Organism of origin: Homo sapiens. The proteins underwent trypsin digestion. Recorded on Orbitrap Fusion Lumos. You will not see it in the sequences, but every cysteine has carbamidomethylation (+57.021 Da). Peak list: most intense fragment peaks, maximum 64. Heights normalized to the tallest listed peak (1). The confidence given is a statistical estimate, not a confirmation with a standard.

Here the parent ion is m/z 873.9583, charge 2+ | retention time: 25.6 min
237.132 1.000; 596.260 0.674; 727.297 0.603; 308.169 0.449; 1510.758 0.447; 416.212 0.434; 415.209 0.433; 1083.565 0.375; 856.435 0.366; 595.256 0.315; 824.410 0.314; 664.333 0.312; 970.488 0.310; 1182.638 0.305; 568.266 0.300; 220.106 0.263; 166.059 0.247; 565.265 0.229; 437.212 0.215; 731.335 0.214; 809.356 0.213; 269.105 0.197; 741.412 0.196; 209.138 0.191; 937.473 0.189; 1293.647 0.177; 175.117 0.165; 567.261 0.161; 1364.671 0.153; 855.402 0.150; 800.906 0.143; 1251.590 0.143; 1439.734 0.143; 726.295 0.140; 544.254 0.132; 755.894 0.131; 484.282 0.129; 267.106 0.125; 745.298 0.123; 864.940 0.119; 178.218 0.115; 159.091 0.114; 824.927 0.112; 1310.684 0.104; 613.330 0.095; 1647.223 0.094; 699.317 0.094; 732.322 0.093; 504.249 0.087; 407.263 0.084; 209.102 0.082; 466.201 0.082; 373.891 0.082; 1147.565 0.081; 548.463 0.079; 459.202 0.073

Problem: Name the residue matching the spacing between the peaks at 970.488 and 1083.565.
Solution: With a residue mass of 113.084, leucine or isoleucine (L/I) matches the gap of 113.077.

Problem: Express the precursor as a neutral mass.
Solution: 1745.902 Da, the result of (m/z minus 1.00728) times 2.

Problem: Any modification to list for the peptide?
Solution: No.

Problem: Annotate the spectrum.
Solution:
484.282 y4
613.330 y5
741.412 y6
856.435 y7
970.488 y8
1083.565 y9
1182.638 y10
1310.684 y11
1439.734 y12
1510.758 y13
755.894 y13++
824.410 y14++
237.132 b2
308.169 b3
437.212 b4
565.265 b5
664.333 b6
800.906 b14++
1293.647 y11-NH3
209.138 a2
864.940 precursor-H2O++
209.102 int(HA)
466.201 int(HAEQ)

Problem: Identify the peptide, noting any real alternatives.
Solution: VHAEQVLNDKESHIK
ID confidence: 0.99

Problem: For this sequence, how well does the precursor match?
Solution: Calculated m/z: 873.9603; error: -2.3 ppm.